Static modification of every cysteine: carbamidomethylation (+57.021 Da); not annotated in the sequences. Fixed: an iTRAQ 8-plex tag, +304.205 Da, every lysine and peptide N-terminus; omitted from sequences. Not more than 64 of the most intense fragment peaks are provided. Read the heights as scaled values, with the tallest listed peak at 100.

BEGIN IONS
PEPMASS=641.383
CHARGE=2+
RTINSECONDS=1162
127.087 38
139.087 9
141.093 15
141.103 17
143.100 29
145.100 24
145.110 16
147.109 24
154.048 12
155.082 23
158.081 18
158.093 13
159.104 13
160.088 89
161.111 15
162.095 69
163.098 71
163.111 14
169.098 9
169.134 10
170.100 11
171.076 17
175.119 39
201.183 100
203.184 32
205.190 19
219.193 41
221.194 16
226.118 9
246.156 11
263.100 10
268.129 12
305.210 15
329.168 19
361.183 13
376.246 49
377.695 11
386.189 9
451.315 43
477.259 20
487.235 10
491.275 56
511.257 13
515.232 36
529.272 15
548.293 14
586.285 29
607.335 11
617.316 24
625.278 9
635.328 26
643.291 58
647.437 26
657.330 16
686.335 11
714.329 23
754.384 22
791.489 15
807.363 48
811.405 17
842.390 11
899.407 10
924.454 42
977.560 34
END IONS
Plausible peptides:
- ADGSPVK (high, 99%)
Elemental formula: C42[13C]14H96N14[15N]2O17
Backbone bonds with an ion: 5 of 6
Residues whose order the peaks leave open: P5-V6
Identified fragments: 305.21 is tag ion, 376.25 is b1, 451.32 is y1, 491.28 is b2, 548.29 is b3, 607.34 is a4, 617.32 is b4-H2O, 635.33 is b4, 647.44 is y3, 791.49 is y5

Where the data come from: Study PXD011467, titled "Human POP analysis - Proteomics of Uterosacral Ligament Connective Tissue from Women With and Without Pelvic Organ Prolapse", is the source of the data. This one is from Homo sapiens. Conditions of this sample: material: uterosacral ligament connective tissue. The sample was digested using trypsin. Measured on Q Exactive.